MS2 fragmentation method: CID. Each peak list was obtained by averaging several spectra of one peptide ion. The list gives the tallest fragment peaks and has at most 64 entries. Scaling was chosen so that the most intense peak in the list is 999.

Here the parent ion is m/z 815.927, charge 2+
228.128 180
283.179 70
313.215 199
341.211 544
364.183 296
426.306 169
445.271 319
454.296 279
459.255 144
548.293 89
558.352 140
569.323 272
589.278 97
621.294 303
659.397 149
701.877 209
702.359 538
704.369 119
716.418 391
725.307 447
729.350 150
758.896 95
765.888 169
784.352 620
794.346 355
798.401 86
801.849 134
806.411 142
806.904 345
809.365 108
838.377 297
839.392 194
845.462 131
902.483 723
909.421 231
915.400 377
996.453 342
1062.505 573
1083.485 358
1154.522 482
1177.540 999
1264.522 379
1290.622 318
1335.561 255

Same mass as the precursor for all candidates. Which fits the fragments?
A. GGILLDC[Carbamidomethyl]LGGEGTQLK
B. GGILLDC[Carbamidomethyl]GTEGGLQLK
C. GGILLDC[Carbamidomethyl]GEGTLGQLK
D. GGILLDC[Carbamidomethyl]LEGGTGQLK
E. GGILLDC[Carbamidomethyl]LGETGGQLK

C (GGILLDC[Carbamidomethyl]GEGTLGQLK). Number of matched b and y ions: 12 for A, 14 for B, 18 for C, 13 for D and 13 for E.

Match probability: 99%
Assignments:
445.271 → y4+
558.352 → y5+
659.397 → y6+
716.418 → y7+
845.462 → y8+
902.483 → y9+
1062.505 → y10+
1177.540 → y11+
589.278 → y11++
1290.622 → y12+
702.359 → y13++
758.896 → y14++
228.128 → b3+
341.211 → b4+
454.296 → b5+
569.323 → b6+
729.350 → b7+
915.400 → b9+
313.215 → a4+
426.306 → a5+
806.904 → parent-H2O++